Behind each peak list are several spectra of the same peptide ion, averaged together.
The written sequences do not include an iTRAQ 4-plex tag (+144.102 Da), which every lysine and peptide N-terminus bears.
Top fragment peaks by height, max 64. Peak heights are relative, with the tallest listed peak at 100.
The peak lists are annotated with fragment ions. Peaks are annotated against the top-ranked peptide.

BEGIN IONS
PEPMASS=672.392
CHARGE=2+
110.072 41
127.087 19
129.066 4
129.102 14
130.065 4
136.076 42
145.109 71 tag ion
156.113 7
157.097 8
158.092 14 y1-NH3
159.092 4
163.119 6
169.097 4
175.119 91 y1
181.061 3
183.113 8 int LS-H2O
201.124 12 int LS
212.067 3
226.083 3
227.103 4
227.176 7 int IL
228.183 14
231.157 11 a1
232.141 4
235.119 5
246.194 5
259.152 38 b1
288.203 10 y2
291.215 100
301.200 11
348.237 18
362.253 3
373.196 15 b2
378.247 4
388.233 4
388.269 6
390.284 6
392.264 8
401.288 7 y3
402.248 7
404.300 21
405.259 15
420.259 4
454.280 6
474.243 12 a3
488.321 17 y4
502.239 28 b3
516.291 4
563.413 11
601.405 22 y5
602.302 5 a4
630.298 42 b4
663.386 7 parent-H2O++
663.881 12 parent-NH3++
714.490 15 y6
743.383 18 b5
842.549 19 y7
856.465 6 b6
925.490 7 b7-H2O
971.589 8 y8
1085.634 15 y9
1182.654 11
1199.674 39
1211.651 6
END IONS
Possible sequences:
#1 NNEQILSLIR - 0.99
Formula: C55[13C]3H102N17[15N]O18; Theoretical neutral mass: 1342.7690 Da; Matched intensity: 52%

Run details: Sample source (organism): Plasmodium falciparum. Spectra were acquired by HCD fragmentation.